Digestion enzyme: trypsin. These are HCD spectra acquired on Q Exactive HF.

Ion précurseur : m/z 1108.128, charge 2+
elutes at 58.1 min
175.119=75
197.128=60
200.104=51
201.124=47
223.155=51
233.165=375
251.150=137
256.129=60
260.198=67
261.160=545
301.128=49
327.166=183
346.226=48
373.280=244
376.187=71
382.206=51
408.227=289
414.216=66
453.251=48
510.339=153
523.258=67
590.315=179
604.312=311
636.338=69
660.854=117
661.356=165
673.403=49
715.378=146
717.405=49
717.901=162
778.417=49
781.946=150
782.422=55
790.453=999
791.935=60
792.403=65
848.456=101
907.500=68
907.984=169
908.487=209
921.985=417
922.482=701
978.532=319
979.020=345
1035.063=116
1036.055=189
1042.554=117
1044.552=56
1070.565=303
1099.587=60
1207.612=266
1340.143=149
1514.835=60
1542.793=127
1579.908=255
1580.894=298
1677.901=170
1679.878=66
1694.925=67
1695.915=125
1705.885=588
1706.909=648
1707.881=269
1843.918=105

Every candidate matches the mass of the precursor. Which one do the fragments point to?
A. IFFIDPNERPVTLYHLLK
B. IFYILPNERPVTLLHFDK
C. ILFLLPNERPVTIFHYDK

A, namely IFFIDPNERPVTLYHLLK. Matched b and y ions stand at 15 for A, 2 for B and 1 for C.

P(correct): 90%
Fragment annotation:
m/z 790.453: y(13)^2
m/z 922.482: b(15)^2 13C
m/z 1705.885: b(14)
m/z 261.160: b(2)
m/z 921.985: b(15)^2
m/z 233.165: a(2)
m/z 978.532: b(16)^2
m/z 408.227: b(3)
m/z 1579.908: y(13)
m/z 373.280: y(3)
m/z 1677.901: y(14)-17
m/z 510.339: y(4)
m/z 781.946: y(13)-17^2
m/z 715.378: b(12)^2
m/z 251.150: int HL
m/z 1695.915: y(14) 13C
m/z 1042.554: y(17)-18^2
m/z 1035.063: b(17)^2
m/z 376.187: int FID
m/z 636.338: b(5)
m/z 260.198: y(2)
m/z 1694.925: y(14)
m/z 523.258: int FFID
m/z 414.216: int LYH
m/z 1099.587: parent-17^2
m/z 197.128: int PV
m/z 223.155: int HL-28
m/z 301.128: int YH
m/z 673.403: y(5)
m/z 201.124: int VT